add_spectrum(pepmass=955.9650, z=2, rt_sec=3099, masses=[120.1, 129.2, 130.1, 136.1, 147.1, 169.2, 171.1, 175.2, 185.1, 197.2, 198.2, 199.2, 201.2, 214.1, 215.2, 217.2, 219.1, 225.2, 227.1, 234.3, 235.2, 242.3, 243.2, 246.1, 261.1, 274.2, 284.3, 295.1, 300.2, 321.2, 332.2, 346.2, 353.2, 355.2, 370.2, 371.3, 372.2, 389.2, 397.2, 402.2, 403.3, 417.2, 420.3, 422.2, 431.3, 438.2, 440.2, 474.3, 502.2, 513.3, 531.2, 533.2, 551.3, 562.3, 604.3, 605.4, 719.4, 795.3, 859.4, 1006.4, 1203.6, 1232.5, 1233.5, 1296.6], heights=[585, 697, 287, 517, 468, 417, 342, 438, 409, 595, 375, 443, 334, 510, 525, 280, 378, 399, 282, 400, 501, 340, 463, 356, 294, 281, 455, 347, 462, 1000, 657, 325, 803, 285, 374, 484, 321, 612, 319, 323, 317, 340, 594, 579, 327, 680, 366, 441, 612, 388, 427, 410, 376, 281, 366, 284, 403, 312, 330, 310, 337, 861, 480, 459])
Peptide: ELQC[+57.0215]INM[+15.9949]SSLDALVSSK (0.99)
Modifications: carbamidomethylation on C4 and oxidation on M7; Molecular formula: C78H135N21O30S2; Calculated mass: 1909.9125 Da; Precursor error: +1.5 ppm; Source protein: 2,7-anhydro-N-acetylneuraminate hydratase (nanY, P39353); Protein positions: 43-59; Precursor neutral mass: 1909.915 Da
Annotated peaks: 147.1: y(1), 234.3: y(2), 321.2: y(3), 420.3: y(4), 533.2: y(5), 604.3: y(6), 719.4: y(7), 1006.4: y(10), 243.2: b(2), 371.3: b(3), 531.2: b(4), 129.2: y(1)-H2O, 217.2: y(2)-NH3, 225.2: b(2)-H2O, 353.2: b(3)-H2O, 215.2: a(2)

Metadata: The biological source of the sample is Escherichia coli. Experimental condition: material: cell pellet; medium: Mueller-Hinton II broth; time: overnight culture. Proteins were digested with trypsin. Instrument used: Orbitrap Fusion Lumos. Fragmentation used: HCD. Fragments were measured at unit resolution, so match them within 0.5 m/z.